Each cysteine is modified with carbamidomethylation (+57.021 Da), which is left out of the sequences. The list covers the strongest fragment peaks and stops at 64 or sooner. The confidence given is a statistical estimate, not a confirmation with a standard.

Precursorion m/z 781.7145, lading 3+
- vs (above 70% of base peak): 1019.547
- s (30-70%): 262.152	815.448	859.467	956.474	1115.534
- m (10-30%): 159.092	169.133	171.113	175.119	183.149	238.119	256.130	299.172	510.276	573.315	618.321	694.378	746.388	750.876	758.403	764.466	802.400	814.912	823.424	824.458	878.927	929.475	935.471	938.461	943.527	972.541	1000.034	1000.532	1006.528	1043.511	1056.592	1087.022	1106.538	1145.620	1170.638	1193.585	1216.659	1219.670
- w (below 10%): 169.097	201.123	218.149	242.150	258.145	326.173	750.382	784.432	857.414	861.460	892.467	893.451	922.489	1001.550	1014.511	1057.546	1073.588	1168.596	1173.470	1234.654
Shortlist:
- IGSSELQEFCPTILQQLDSR + a sodium ion in place of a proton (+21.982 Da) (site open) (good)
Observed mass: 2342.122 Da
Identified fragments: b2 (171.113), y1 (175.119), b3 (258.145), y2 (262.152), y5 (618.321), y6 (746.388), y7 (859.467), y14^2+ (878.927), y15^2+ (935.471), y8 (972.541), y17^2+ (1043.511), y9 (1073.588), y18^2+ (1087.022), y19-18^2+ (1106.538), y19^2+ (1115.534), y10 (1170.638), b10 (1173.470)

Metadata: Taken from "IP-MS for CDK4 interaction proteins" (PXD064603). Sample source (organism): Homo sapiens. The sample: strain: HEK-293T; material: cells; genotype: Flag empty vector; treatment: anti-Flag immunoprecipitation; time: 48 h after transfection; extract: Flag M2-agarose pull-down, SDS-PAGE. Digestion enzyme: trypsin. Measured on Orbitrap Fusion Lumos (HCD).